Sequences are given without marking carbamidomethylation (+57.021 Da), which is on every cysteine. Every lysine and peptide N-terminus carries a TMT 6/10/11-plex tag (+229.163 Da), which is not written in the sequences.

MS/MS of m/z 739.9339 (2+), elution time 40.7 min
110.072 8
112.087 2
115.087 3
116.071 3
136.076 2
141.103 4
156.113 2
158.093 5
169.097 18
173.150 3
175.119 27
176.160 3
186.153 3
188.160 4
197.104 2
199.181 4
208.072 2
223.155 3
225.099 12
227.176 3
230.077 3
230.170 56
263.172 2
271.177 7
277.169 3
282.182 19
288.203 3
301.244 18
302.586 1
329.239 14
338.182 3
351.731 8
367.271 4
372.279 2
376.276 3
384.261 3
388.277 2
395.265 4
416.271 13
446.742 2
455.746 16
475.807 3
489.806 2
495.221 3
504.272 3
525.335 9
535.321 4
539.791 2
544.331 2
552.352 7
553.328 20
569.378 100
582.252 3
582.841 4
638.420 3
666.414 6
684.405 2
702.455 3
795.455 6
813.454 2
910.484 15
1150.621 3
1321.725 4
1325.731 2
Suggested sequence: VSHIEDPALIR, probability 99%
Mods: only the fixed ones; Calculated mass: 1477.8456 Da; Bonds covered: 10 of 10; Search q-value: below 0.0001; Protein match: NADH dehydrogenase [ubiquinone] 1 beta subcomplex subunit 4 (Ndufb4, Q9CQC7); Protein positions: 57-67; Species: Mus musculus; Observed mass: 1477.853 Da
Annotation: y1 175.119, y2 288.203, y5 569.378, y6 684.405, y7 813.454, y10 1150.621, b1 329.239, b2 416.271, b3 553.328, b4 666.414, b5 795.455, b6 910.484, b6²⁺ 455.746, b7²⁺ 504.272, b8²⁺ 539.791, y1-NH3 158.093, y2-NH3 271.177, y3-NH3 384.261, y5-NH3 552.352, b3-H2O 535.321, b6-H2O²⁺ 446.742, a1 301.244, a2 388.277, a3 525.335, a4 638.420, internal-PA-CO 141.103, internal-PA 169.097, internal-SH-CO 197.104, internal-LI-CO 199.181, internal-SH 225.099, internal-LI 227.176, internal-PAL 282.182, internal-SHI 338.182, internal-PALI 395.265, internal-HIED 495.221, immonium H 110.072, immonium R-NH3 112.087, tag ion 230.170

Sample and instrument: Organism: Mus musculus. The sample: material: skeletal muscle. Protease used: trypsin. Instrument for these spectra: Q Exactive HF.